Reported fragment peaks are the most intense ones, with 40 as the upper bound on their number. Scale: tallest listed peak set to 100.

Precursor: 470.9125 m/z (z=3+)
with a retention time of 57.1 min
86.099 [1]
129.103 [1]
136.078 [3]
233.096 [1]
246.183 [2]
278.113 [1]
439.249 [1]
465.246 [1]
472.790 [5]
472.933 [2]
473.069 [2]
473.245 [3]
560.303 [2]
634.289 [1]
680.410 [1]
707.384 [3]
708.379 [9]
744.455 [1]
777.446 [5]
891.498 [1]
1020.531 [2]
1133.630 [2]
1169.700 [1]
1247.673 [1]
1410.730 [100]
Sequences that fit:
#1 YNIENPYEKLK (prob. 0.90)
Modifications: none
Chemical formula: C65H99N15O20
Calculated monoisotopic mass: 1409.7191 Da
Precursor mass error: -2.4 ppm
Bond coverage: 6 of 10
Observed mass: 1409.716 Da
Fragment assignments:
- 680.410: y5
- 777.446: y6
- 891.498: y7
- 1020.531: y8
- 1133.630: y9
- 1247.673: y10
- 278.113: b2
- 634.289: b5
- 129.103: y1-H2O
- 465.246: p-NH3³⁺
- 1410.730: p
- 86.099: imm L/I
- 136.078: imm Y

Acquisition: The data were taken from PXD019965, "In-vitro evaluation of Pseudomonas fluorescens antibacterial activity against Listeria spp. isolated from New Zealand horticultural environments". The sample under study is from Pseudomonas fluorescens. Sample details: material: cells; medium: BHI broth; time: 24 h growth; extract: whole-cell lysate, tryptic digest. The protease used was trypsin. Data were collected on TripleTOF 6600.